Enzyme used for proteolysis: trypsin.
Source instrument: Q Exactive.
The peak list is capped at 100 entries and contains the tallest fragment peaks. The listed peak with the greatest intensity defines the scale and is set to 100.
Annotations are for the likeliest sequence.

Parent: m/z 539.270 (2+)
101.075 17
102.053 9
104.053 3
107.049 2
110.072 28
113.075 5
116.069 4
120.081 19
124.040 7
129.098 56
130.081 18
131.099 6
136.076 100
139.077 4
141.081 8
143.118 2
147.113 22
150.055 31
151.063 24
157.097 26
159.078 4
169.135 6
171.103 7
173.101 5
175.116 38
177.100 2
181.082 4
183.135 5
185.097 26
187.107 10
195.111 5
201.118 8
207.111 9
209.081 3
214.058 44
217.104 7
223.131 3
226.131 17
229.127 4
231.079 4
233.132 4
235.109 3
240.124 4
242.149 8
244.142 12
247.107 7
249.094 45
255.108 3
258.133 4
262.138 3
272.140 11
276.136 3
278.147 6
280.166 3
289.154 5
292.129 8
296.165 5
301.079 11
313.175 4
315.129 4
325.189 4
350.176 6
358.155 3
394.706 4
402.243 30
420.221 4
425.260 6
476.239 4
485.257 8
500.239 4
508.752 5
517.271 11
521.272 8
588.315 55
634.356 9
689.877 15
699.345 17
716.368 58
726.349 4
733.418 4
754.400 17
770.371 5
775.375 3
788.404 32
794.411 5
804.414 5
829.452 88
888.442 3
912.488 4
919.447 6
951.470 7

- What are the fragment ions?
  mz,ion
175.116,y(1) +R
402.243,y(3) +IN
517.271,y(4) +D
588.315,y(5) +A
716.368,y(6) +Q
829.452,y(7) +L
249.094,b(2) +TM[Oxidation]
272.140,y(2)-NH3
500.239,y(4)-NH3
699.345,y(6)-NH3
350.176,y(6)-NH3++
912.488,y(8)-CH4SO
231.079,b(2)-H2O
315.129,int. QAD
104.053,immonium M

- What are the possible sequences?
  - TM[Oxidation]LQADINR (confidence 99%)